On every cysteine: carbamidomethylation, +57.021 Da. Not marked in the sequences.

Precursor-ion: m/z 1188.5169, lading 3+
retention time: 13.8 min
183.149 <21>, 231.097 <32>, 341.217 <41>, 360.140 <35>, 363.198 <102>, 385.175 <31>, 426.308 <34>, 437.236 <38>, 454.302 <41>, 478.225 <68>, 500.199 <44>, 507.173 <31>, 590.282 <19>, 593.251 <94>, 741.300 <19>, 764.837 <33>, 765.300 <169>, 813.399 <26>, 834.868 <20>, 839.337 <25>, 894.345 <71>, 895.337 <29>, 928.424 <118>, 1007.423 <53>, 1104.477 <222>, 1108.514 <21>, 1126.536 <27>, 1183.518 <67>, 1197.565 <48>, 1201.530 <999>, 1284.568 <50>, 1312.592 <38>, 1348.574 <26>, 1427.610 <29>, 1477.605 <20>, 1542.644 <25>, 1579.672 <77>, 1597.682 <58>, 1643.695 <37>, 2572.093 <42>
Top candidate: LGLGIDEDDPTADDTSAAVTEEM[Oxidation]PPLEGDDDTSR
Conf.: 0.99
Modified residues: oxidation on M23
Chemical formula: C144H227N37O66S
Calculated mass: 3562.5265 Da
Mass error: +0.7 ppm
Intensity explained: 88%
Bond coverage: 17 of 33
Neutral mass: 3562.529 Da
Fragment ions:
y11	1201.53
y10	1104.48
y7	765.30
b9	928.42
y3	363.20
y5	593.25
y8	894.35
y4	478.23
y11-H2O	1183.52
b16-H2O	1597.68
y9	1007.42
y12-CH4SO	1284.57
b12	1197.57
int. PTADD	500.20
b5	454.30
b4	341.22
int. PPLE	437.24
b13	1312.59
y15-CH4SO	1643.70
int. TEE	360.14
a5	426.31
int. TE	231.10
int. TEEM[Oxidation]	507.17
b14	1427.61
y12	1348.57
b8	813.40
y14-CH4SO	1542.64
b11-H2O	1108.51
y13	1477.61

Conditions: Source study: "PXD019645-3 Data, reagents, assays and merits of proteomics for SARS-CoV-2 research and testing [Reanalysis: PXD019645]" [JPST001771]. The sample: material: cells. Proteolysis was carried out with trypsin. Recorded on Orbitrap Fusion Lumos.